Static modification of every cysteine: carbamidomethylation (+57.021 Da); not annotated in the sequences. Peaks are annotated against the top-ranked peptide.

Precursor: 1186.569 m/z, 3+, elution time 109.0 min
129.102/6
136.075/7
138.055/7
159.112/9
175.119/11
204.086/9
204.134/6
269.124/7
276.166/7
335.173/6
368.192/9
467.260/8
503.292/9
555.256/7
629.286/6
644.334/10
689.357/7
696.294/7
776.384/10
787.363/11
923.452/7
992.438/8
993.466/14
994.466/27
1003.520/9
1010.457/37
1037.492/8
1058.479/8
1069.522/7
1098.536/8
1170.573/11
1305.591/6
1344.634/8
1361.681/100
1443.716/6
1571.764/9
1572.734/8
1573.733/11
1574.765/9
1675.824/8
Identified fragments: 204.134 y2; 335.173 y3; 555.256 y5; 993.466 y19++; 1098.536 y21++; 1571.764 b15; 129.102 y1-H2O; 1361.681 y26-H2O++; 269.124 int(PNG); 368.192 int(PNGV); 467.260 int(PNGVV); 136.075 immonium Y
Candidate: SGENQSVDKSDTIPIPNGVVTNNSGYITNGYMGK at M+1, 60%

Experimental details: The biological source of the sample is Homo sapiens. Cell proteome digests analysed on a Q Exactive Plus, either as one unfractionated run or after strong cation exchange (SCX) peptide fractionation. Sample conditions: method: strong cation exchange fractionation; extract: strong cation exchange peptide fraction; fraction: SCX fraction 3. The proteins had been digested by trypsin. Dissociation method: HCD.